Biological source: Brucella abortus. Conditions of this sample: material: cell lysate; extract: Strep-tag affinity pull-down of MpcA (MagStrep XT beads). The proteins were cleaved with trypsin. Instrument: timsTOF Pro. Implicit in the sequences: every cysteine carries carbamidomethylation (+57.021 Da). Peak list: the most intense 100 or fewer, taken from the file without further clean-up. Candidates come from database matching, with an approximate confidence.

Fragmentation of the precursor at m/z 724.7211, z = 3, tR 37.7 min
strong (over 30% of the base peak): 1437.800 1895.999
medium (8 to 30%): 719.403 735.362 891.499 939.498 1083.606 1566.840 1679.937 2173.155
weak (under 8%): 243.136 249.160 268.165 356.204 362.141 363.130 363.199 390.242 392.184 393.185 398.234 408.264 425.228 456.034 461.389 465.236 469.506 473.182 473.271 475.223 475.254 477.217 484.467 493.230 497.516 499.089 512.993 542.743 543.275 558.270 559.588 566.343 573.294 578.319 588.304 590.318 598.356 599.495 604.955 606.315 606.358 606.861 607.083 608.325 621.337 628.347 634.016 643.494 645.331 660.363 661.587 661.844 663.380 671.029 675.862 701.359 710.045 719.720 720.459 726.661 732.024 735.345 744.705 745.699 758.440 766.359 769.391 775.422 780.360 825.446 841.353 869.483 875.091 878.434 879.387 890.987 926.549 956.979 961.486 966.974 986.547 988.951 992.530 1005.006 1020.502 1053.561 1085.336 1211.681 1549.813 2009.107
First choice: YIDTLEPEKPIDVQAELAK, 0.99
Monoisotopic mass: 2171.1362 Da; Mass error: +2.4 ppm; Intensity explained: 60%; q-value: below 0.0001; Taxon: Brucella abortus
Marked peaks:
* 243.136 = internal LE
* 249.160 = a2
* 392.184 = b3
* 465.236 = a4
* 475.223 = b4-H2O
* 493.230 = b4
* 578.319 = a5
* 588.304 = b5-H2O
* 606.315 = b5
* 606.358 = y11²⁺
* 719.403 = y13²⁺
* 735.362 = b6
* 758.440 = y7
* 775.422 = y14-NH3²⁺
* 890.987 = y16²⁺
* 939.498 = y17-H2O²⁺
* 986.547 = y9
* 1005.006 = b18-NH3²⁺
* 1083.606 = y10
* 1211.681 = y11
* 1437.800 = y13
* 1549.813 = y14-NH3
* 1566.840 = y14
* 1679.937 = y15
* 1895.999 = y17
* 2009.107 = y18